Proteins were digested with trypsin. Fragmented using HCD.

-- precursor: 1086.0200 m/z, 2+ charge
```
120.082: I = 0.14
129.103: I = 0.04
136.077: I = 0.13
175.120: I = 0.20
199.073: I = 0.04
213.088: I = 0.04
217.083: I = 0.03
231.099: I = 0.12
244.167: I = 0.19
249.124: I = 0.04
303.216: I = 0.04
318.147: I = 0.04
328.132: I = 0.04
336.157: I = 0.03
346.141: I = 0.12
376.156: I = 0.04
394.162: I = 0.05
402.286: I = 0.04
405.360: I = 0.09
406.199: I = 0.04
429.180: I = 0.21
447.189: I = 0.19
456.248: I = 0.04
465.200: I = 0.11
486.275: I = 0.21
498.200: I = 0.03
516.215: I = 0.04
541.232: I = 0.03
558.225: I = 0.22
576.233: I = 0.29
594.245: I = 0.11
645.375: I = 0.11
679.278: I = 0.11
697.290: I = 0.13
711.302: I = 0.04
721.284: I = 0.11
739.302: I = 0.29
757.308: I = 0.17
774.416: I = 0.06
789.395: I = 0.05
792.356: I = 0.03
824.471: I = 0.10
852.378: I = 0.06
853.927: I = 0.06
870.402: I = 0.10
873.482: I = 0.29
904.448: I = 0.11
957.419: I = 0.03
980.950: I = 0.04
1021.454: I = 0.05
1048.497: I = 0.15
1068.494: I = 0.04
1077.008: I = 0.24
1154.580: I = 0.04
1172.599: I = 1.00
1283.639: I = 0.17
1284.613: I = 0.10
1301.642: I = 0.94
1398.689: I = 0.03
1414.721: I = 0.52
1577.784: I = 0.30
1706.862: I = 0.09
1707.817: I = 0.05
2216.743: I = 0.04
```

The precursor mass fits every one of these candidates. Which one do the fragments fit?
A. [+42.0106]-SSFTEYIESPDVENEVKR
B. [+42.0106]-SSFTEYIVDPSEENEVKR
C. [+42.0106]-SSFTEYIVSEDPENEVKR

Answer A: [+42.0106]-SSFTEYIESPDVENEVKR. Matched b and y ions per candidate: 18 for A, 16 for B and 16 for C.

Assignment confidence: 99%
Identified fragments: 120.08: immonium F, 136.08: immonium Y, 175.12: y(1), 199.07: b(2)-H2O, 213.09: internal PD, 217.08: b(2), 231.10: internal TE, 249.12: internal FT, 303.22: y(2), 336.16: a(3), 346.14: b(3)-H2O, 376.16: internal TEY-H2O, 394.16: internal TEY, 402.29: y(3), 406.20: internal EYI, 447.19: b(4)-H2O, 465.20: b(4), 541.23: internal FTEY, 576.23: b(5)-H2O, 594.25: b(5), 645.38: y(5), 739.30: b(6)-H2O, 757.31: b(6), 774.42: y(6), 789.40: y(13)++, 852.38: b(7)-H2O, 853.93: y(14)++, 870.40: b(7), 873.48: y(7), 904.45: y(15)++, 1077.01: prec-H2O++, 1154.58: y(10)-H2O, 1172.60: y(10), 1283.64: y(11)-H2O, 1284.61: y(11)-NH3, 1301.64: y(11), 1414.72: y(12), 1577.78: y(13), 1706.86: y(14)